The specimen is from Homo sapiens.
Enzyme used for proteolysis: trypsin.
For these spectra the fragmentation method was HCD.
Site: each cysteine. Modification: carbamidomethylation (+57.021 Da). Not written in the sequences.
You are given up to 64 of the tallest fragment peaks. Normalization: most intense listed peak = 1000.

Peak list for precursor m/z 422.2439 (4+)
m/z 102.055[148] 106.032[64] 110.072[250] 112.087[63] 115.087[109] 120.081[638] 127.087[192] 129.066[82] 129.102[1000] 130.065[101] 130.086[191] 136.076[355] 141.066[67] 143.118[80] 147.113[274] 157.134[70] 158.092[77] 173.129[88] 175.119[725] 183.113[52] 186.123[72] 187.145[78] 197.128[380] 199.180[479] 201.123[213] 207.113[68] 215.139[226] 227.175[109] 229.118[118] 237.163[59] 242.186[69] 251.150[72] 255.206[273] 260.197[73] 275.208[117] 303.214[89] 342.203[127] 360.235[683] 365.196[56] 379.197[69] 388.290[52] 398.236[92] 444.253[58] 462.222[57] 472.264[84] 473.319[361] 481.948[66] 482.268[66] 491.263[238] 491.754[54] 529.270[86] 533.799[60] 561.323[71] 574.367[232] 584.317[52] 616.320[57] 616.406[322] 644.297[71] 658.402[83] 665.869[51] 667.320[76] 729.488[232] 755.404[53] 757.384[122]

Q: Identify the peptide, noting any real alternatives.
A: ELLDREKDLTLGKR (prob. 99%)

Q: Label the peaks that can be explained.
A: 102.055 a1; 112.087 R-NH3 immonium; 158.092 y1-NH3; 175.119 y1; 215.139 a2; 237.163 y4^2; 303.214 y2; 342.203 internal LLD; 360.235 y3; 444.253 y11^3; 473.319 y4; 481.948 y12^3; 529.270 internal DREK; 574.367 y5; 665.869 y11^2